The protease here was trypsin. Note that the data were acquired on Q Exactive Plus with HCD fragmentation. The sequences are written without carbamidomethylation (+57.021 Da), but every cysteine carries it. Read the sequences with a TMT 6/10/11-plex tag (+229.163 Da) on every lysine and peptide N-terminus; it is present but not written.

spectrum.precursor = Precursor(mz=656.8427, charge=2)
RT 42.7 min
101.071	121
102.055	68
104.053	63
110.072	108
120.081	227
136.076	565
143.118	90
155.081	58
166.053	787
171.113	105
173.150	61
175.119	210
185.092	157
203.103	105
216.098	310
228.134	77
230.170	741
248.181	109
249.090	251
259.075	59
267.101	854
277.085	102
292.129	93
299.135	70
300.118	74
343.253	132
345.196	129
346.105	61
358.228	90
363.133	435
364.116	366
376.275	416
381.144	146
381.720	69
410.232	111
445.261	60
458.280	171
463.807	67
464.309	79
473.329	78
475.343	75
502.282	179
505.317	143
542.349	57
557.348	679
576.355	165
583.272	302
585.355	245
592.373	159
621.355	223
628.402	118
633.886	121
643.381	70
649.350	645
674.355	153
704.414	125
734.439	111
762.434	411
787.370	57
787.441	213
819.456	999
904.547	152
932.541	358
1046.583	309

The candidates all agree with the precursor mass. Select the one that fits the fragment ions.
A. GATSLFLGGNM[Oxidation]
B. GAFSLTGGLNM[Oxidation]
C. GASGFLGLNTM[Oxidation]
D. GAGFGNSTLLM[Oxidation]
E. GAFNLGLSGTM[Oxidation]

C. Count the b and y ions that match: 2 for A, 2 for B, 11 for C, 2 for D and 4 for E.

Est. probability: 99%
Annotation: [(102.06, "y1-CH4SO"), (104.05, "immonium M"), (120.08, "immonium F"), (143.12, "internal LG-CO"), (166.05, "y1"), (171.11, "internal LG"), (203.10, "y2-CH4SO"), (216.10, "internal NT"), (228.13, "internal LN"), (230.17, "tag ion"), (249.09, "y2-H2O"), (267.10, "y2"), (292.13, "internal SGF"), (358.23, "b2"), (363.13, "y3-H2O"), (364.12, "y3-NH3"), (381.14, "y3"), (445.26, "b3"), (502.28, "b4"), (621.36, "a5"), (649.35, "b5"), (734.44, "a6"), (762.43, "b6"), (819.46, "b7"), (904.55, "a8"), (932.54, "b8"), (1046.58, "b9")]